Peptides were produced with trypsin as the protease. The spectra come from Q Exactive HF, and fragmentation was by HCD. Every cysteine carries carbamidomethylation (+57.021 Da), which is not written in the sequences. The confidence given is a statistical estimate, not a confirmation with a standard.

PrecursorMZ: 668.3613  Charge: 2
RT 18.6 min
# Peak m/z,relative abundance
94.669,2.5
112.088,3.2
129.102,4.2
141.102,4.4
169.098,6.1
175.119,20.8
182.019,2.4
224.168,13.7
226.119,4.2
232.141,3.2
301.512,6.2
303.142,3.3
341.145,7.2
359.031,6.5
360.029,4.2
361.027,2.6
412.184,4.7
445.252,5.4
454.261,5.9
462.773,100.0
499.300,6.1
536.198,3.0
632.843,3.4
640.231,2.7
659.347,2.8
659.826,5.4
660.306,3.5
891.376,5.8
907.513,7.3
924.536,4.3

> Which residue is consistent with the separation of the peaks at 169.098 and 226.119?
Peak-to-peak difference 57.021; matches glycine (G), residue mass 57.021.

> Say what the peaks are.
175.119 = y1 | 499.300 = y4 | 924.536 = y8 | 462.773 = y8++ | 632.843 = y12++ | 169.098 = b2 | 226.119 = b3 | 412.184 = b5 | 907.513 = y8-NH3 | 454.261 = y8-NH3++ | 141.102 = a2 | 341.145 = internal PGAD | 112.088 = R-NH3 immonium

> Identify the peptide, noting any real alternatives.
APGADPATRPVQR
Confidence: firm, 99%